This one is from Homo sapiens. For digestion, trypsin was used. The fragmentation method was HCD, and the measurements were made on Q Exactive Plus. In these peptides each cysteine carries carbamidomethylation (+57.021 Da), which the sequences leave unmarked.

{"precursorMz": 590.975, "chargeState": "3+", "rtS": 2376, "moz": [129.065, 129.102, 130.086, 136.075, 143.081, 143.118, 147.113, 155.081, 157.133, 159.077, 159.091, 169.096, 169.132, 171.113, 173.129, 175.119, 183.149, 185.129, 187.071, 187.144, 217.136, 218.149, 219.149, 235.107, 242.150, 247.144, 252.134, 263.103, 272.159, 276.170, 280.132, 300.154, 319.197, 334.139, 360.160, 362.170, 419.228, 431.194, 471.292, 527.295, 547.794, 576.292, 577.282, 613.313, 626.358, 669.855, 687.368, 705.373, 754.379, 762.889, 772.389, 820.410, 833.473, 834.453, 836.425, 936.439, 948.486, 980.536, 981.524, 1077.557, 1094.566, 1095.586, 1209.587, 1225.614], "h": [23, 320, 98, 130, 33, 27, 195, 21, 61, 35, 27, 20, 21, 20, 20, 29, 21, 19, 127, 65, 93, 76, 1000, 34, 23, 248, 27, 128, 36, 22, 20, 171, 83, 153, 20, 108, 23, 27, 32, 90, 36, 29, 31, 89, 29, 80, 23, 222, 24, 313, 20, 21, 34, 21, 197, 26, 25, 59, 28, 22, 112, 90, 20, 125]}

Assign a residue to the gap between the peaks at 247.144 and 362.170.
The two peaks differ by 115.026; this matches aspartate (D), residue mass 115.027.

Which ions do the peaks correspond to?
y1+ +K (147.113); y2+ +A (218.149); y3+ +T (319.197); y5+ +EE (577.282); y6+ +K (705.373); y7+ +K (833.473); y8+ +F (980.536); y9+ +N (1094.566); y9++ (547.794); y10+ +M (1225.614); y10++ (613.313); y11++ +I (669.855); y13++ +DA (762.889); y14++ +F (836.425); b2+ +VF (247.144); b3+ +D (362.170); y1-H2O+ (129.102); y1-NH3+ (130.086); y6-H2O+ (687.368); y9-NH3+ (1077.557); y13-NH3++ (754.379); a2+ (219.149); int. AI-CO (157.133); int. DA-CO (159.077); int. AI (185.129); int. DA (187.071); int. FD-CO (235.107); int. FD (263.103); int. FK (276.170); int. DAI (300.154); int. FDA (334.139); int. DAIM (431.194)

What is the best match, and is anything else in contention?
1) VFDAIMNFKKEETAK [secure]

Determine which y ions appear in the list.
y1, y2, y3, y5, y6, y7, y8, y9, y10, y11, y13 and y14.

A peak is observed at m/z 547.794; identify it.
m/z 547.794 is assigned as y9++, that is, the last 9 residues (NFKKEETAK), charge 2+.

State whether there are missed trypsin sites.
The sequence shows 2: after K9 and K10.